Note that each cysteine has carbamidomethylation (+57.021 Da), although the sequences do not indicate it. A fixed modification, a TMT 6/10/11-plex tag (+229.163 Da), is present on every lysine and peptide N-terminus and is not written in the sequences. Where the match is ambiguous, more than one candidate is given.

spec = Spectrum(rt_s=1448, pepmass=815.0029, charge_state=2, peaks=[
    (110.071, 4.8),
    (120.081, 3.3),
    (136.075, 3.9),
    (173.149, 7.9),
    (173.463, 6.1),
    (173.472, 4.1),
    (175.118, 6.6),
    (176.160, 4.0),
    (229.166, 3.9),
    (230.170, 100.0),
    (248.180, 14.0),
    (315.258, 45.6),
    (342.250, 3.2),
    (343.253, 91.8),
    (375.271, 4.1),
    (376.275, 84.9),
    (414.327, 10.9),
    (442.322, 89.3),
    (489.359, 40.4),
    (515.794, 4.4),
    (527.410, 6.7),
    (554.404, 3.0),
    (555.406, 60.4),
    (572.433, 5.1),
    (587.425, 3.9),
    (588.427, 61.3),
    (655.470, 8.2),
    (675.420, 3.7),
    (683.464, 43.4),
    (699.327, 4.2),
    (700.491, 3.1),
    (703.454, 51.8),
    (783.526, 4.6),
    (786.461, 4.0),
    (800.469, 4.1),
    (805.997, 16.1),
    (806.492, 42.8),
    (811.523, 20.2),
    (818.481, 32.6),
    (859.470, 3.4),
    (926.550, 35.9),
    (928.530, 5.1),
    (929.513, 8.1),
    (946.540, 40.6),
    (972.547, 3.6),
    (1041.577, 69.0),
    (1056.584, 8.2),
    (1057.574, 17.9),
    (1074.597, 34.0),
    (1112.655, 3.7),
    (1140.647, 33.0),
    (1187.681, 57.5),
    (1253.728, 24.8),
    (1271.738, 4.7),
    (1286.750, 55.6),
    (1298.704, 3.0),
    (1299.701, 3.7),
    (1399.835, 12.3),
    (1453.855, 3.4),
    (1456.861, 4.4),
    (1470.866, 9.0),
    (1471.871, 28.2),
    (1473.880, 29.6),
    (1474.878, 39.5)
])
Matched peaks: {"376.28": "y1 +K", "489.36": "y2 +I", "588.43": "y3 +V", "703.45": "y4 +D", "818.48": "y5 +D", "946.54": "y6 +Q", "1074.60": "y7 +Q", "1187.68": "y8 +L", "1286.75": "y9 +V", "343.25": "b1 +I", "442.32": "b2 +V", "555.41": "b3 +L", "683.46": "b4 +Q", "811.52": "b5 +Q", "926.55": "b6 +D", "1041.58": "b7 +D", "1140.65": "b8 +V", "1253.73": "b9 +I", "800.47": "y5-H2O", "928.53": "y6-H2O", "929.51": "y6-NH3", "1056.58": "y7-H2O", "1057.57": "y7-NH3", "315.26": "a1", "414.33": "a2", "527.41": "a3", "655.47": "a4", "783.53": "a5", "1112.66": "a8", "806.00": "prec-H2O++", "806.49": "prec-NH3++", "230.17": "tag ion"}
Candidate: IVLQQDDVIK (confidence 99%)
Mods: only the fixed ones
Elemental formula: C68[13C]8H131N15[15N]2O21
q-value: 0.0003
Protein match: Methionine aminopeptidase 2 (CTHT_0063100, G0SEA9)
Precursor neutral mass: 1627.991 Da
Order not fixed by the main ion series: none

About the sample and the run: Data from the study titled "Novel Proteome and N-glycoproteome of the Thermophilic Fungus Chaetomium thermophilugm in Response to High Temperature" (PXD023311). organism=Thermochaetoides thermophila. Experimental condition: strain: CGMCC 3.17990; material: mycelium; medium: CCM medium; time: 3 days growth; temperature: 30, 50 and 55 °C mixed in one TMT set; fraction: 1. Enzyme used for proteolysis: trypsin. Recorded with HCD fragmentation (instrument: Q Exactive Plus).